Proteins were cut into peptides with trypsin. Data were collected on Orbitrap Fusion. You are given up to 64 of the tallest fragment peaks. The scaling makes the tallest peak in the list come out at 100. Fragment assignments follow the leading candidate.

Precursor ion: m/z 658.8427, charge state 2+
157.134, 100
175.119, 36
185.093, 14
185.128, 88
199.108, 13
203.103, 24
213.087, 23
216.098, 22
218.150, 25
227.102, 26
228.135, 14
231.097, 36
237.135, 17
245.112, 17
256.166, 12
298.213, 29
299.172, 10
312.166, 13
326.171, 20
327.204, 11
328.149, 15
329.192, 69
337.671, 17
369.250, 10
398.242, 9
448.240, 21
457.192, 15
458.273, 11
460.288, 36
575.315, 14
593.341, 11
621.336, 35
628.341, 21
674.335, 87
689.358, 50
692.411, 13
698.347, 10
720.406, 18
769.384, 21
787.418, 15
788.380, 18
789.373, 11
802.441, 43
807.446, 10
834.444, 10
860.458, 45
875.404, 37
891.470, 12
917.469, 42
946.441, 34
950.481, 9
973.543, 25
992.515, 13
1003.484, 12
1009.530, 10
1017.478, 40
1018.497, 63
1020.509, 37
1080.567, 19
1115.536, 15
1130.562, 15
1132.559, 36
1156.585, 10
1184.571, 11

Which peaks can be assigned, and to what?
y(1): 175.119
y(4): 460.288
y(5): 575.315
y(6): 689.358
y(7): 802.441
y(8): 917.469
y(10): 1132.559
b(2): 185.128
b(3): 299.172
y(10)-NH3: 1115.536
a(2): 157.134

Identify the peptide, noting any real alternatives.
ALNTDINDATIR
Confidence: 99%
Probable second peptide in the scan: TRTVYVNGEYLPETEAK, charge 3, m/z 657.33; its peaks: y(2) 218.150, y(4) 448.240, b(4) 458.273, b(5) 621.336, y(6) 674.335, b(6) 720.406, y(7) 787.418, b(7) 834.444, b(8) 891.470, y(8) 950.481, b(9) 1020.509